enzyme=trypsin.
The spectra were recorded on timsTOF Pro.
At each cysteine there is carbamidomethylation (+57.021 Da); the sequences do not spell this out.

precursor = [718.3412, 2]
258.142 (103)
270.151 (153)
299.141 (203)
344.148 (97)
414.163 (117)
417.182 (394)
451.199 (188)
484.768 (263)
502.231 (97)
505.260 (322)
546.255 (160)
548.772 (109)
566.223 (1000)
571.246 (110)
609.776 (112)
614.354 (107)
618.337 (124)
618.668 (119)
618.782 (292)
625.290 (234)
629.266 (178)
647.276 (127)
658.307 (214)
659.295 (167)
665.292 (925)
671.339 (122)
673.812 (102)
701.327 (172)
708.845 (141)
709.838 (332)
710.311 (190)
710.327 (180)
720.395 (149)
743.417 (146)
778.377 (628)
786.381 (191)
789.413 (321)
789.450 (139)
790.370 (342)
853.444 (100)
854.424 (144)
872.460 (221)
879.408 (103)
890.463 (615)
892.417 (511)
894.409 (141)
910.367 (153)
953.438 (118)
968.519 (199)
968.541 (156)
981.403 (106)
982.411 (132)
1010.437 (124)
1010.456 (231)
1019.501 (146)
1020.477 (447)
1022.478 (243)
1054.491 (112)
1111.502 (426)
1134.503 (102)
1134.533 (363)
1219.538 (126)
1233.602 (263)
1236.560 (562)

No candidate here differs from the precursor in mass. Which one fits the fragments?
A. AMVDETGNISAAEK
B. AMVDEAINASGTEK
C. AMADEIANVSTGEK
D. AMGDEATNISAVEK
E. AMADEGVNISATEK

A

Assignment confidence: 99%
Peak labels:
890.463 → y9
417.182 → b4
1134.533 → y11
505.260 → y5
789.413 → y8
1233.602 → y12
629.266 → b6-H2O
1019.501 → y10
647.276 → b6
344.148 → int. VDE